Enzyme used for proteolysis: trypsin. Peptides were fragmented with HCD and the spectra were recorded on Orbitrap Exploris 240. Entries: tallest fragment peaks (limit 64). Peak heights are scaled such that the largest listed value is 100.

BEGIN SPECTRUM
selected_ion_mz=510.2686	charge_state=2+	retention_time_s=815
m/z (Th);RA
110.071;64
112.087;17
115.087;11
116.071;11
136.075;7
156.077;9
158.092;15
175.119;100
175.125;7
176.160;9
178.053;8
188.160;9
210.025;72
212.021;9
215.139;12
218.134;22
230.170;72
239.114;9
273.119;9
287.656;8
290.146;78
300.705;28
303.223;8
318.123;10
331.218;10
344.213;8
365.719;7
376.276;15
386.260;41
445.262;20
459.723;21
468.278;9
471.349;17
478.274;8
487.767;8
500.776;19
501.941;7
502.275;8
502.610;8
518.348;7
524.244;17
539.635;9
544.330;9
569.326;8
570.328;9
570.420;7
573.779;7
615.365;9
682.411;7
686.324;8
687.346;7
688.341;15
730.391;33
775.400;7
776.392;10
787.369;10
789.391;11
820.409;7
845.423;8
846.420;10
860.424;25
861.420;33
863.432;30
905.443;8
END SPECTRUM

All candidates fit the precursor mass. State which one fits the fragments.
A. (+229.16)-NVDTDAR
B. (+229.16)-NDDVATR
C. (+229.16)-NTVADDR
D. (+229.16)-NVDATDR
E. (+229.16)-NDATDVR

Option C.

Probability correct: 98%
Assigned peaks:
112.087  R-NH3 immonium
158.092  y1-NH3
175.119  y1
230.170  tag ion
273.119  y2-NH3
290.146  y2
344.213  b1
445.262  b2
544.330  b3
615.365  b4
730.391  b5
845.423  b6